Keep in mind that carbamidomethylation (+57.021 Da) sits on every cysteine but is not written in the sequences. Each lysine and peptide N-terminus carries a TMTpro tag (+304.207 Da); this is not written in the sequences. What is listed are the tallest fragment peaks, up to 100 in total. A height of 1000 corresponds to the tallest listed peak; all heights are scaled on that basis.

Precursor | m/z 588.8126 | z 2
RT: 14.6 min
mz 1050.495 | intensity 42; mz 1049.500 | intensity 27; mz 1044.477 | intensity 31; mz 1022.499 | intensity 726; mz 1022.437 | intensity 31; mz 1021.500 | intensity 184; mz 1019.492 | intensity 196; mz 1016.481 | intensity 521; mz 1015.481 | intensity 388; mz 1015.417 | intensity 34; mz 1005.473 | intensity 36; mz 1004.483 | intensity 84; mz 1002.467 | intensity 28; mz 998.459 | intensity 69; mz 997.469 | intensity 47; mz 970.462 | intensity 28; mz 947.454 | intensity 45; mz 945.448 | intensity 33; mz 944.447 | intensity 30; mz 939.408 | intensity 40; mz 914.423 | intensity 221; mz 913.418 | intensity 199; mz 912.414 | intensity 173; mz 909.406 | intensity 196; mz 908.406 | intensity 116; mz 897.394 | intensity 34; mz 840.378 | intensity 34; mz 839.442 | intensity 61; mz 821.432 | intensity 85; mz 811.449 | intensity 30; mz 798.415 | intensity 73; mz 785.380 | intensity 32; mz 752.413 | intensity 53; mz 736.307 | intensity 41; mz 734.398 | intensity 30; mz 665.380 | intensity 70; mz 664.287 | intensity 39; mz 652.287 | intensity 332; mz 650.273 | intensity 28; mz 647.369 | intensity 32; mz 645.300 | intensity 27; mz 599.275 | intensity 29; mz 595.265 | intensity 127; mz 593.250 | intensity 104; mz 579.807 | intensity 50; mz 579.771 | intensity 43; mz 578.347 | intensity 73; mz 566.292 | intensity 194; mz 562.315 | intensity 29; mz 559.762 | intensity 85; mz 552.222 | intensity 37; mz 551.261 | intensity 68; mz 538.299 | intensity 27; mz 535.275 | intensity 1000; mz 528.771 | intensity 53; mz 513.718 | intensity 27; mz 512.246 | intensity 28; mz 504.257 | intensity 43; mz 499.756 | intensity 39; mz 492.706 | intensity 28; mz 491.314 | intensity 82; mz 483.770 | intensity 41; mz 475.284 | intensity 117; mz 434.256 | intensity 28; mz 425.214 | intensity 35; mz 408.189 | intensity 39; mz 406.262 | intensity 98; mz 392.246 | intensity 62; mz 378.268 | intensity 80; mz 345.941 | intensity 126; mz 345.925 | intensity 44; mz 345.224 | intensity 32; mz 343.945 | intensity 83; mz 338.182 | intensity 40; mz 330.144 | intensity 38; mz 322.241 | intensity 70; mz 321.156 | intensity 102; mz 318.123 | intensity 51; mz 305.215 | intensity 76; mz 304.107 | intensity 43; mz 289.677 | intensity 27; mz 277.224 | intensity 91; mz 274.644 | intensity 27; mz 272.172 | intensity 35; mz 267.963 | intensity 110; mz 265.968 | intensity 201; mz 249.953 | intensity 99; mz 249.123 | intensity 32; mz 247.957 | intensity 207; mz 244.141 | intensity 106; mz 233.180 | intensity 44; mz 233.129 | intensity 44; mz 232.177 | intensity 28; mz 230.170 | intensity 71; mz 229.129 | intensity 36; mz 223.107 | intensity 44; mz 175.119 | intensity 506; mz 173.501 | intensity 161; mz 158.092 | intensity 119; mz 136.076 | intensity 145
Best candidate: SVSSSSYR (almost certain)
Calculated monoisotopic mass: 1175.6107 Da
Matched intensity: 18%
Backbone bonds with an ion: 7 of 7
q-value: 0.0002
Peak assignments: y1 = 175.119, imm(Y) = 136.076, y1-NH3 = 158.092, y2-NH3 = 321.156, b6-H2O = 821.432, b2 = 491.314, whole tag = 305.215, b3 = 578.347, b4 = 665.380, b1 = 392.246, b6 = 839.442, b5 = 752.413, precursor-H2O++ = 579.807, y2 = 338.182, y3-NH3 = 408.189, y3 = 425.214, b4-H2O = 647.369, y7 = 785.380, a6 = 811.449, b5-H2O = 734.398, y5 = 599.275, y4 = 512.246

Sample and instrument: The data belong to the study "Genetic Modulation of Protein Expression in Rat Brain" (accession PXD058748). Source species: Rattus norvegicus. Experimental condition: material: whole brain. Proteolytic enzyme: trypsin. Spectra from Orbitrap Fusion, fragmentation method HCD.